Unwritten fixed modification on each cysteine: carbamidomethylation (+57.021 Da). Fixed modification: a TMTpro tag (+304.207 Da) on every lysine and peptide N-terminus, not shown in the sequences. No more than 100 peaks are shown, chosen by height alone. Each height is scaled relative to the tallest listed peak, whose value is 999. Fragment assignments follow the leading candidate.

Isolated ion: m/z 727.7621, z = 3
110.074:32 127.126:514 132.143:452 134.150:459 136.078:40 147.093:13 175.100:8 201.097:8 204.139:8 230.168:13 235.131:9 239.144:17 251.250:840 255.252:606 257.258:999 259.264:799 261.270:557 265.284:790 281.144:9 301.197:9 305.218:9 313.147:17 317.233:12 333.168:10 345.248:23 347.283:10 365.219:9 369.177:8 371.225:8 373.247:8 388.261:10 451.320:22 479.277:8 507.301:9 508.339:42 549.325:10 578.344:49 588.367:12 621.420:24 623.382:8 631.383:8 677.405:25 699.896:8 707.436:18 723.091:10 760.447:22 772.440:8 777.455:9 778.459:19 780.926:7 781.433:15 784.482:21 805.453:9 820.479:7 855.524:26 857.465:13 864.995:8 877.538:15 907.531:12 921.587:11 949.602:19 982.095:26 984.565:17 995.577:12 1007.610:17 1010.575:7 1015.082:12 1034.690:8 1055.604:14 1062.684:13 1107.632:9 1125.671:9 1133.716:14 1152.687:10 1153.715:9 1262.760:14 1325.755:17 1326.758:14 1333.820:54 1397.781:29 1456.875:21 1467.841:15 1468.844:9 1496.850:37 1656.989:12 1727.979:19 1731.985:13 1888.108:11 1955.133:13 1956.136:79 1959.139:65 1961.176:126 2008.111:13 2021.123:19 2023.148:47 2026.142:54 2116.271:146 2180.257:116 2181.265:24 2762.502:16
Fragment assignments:
451.320 y1
508.339 y2
621.420 y3
784.482 y4
855.524 y5
984.565 y6
1055.604 y7
507.301 b3^2
1397.781 b7
780.926 b8^2
995.577 b3-18
1133.716 b5-64
1262.760 b6-64
1496.850 b8-64
857.465 b10-17^2
2181.265 parent
136.078 immonium Y
127.126 tag reporter
132.143 tag reporter
134.150 tag reporter
Proposed sequence: M[+15.9949]KEIAEAYLGK
Chance of being right: 90%
PTMs: oxidation on M1; Chemical formula: C80[13C]21H168N16[15N]6O27S; Mass error: -2.4 ppm; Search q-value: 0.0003; Observed mass: 2180.264 Da; Stretches of unproven order: M1-E3

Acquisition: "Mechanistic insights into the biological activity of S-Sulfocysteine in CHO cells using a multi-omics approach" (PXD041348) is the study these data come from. The analysed material came from Cricetulus griseus. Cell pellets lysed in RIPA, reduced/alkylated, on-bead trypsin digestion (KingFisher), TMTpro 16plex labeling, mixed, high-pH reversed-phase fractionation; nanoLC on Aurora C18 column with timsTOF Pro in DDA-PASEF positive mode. Digested with trypsin. Acquired on timsTOF Pro.